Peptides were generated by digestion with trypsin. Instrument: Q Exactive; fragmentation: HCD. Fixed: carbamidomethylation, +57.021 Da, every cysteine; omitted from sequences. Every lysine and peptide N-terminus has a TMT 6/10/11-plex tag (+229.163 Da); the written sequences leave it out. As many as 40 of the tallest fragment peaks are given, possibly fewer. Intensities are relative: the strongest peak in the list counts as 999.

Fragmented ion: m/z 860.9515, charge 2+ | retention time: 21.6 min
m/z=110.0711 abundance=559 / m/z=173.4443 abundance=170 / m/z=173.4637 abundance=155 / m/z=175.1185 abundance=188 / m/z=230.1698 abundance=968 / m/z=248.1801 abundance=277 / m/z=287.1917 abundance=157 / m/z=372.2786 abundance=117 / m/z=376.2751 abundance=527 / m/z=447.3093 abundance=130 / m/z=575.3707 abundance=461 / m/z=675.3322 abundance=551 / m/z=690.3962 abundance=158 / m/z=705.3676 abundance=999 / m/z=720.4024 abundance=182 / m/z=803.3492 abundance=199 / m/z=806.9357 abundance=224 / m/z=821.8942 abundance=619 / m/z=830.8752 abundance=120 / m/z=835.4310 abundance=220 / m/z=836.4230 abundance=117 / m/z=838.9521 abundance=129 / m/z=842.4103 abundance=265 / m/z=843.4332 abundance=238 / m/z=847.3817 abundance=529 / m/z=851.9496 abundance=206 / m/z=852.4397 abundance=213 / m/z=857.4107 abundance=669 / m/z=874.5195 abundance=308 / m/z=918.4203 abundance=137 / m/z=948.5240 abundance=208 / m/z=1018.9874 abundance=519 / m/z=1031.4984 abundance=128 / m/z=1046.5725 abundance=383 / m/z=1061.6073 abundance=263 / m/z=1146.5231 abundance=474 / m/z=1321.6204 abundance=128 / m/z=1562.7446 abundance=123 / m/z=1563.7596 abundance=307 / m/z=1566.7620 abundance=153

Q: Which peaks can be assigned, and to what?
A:
ion	m/z
y1 +K	376.2751
y2 +A	447.3093
y3 +Q	575.3707
y4 +D	690.3962
y6 +AL	874.5195
y8 +GD	1046.5725
y10 +CD	1321.6204
b1 +G	287.1917
b4 +LCD	675.3322
b6 +GD	847.3817
b7 +A	918.4203
b8 +L	1031.4984
b9 +D	1146.5231
a2	372.2786
parent-H2O^2	851.9496
parent-NH3^2	852.4397
intact tag	230.1698

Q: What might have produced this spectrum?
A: GLCDGDALDQAK
Conf.: firm

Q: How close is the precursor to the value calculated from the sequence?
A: The computed m/z is 860.9506; the error is therefore +1.0 ppm.

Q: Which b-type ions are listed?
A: b1, b4, b6, b7, b8 and b9.